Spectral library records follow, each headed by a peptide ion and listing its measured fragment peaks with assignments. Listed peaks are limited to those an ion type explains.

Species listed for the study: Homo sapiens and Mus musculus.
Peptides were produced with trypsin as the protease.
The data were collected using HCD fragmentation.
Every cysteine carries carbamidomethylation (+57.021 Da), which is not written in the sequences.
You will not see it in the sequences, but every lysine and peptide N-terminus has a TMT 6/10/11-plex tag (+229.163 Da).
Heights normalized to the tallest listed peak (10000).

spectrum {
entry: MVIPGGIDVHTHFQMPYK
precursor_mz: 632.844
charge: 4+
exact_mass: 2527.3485
Product m/z	Relative intensity	Annotation
110.071	1036	Imm-H
120.080	1104	Imm-F
212.102	1044	internal-PGG
230.169	1974	whole tag
239.113	750	internal-HT
318.699	2262	y3++
333.216	477	a1
361.210	2788	b1
376.275	4058	y1
432.283	814	a2
440.213	1069	internal-PGGID
460.278	7148	b2
539.338	3411	y2
545.367	635	a3
573.362	7832	b3
624.848	611	b10++
636.391	10000	y3
666.369	545	b11-H2O++
675.374	1090	b11++
709.361	641	y9++
727.437	534	b5
734.898	679	b12-H2O++
743.904	1309	b12++
767.429	1720	y4
784.456	1848	b6
816.414	544	y11++
817.433	846	b13++
817.938	942	b13++ isotope
881.464	704	b14++
895.487	670	y5
1012.565	1199	b8
1042.556	612	y6
1111.634	559	b9
}
Conf.: 99%

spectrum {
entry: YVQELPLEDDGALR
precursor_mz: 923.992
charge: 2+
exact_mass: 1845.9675
Product m/z	Relative intensity	Annotation
175.119	2738	y1
230.170	9073	whole tag
271.175	1137	y2-NH3
340.186	535	internal-ELP
365.238	2705	a1
393.233	5917	b1
399.234	577	y4-NH3
416.261	10000	y4
455.215	781	internal-PLED
464.308	991	a2
492.302	3075	b2
531.289	4280	y5
570.244	908	internal-PLEDD
592.368	681	a3
620.359	2807	b3
646.317	1550	y6
721.409	1393	a4
749.404	6114	b4
834.488	830	a5
862.488	5066	b5
985.495	3105	y9
1098.577	1579	y10
1227.620	956	y11
1355.673	1716	y12
1431.707	872	b10
1454.742	1783	y13
}
Conf.: 99%

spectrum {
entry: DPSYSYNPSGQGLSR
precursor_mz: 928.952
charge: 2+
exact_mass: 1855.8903
Product m/z	Relative intensity	Annotation
175.118	654	y1
230.170	3770	whole tag
345.197	8491	b1
529.274	807	b3
664.352	1237	a4
692.347	852	b4
801.417	2272	y8
915.463	1005	y9
1056.484	1647	b7
1165.543	1230	y11
1482.685	885	b12
1494.691	1108	y14-H2O
1512.697	10000	y14
}
Conf.: 99%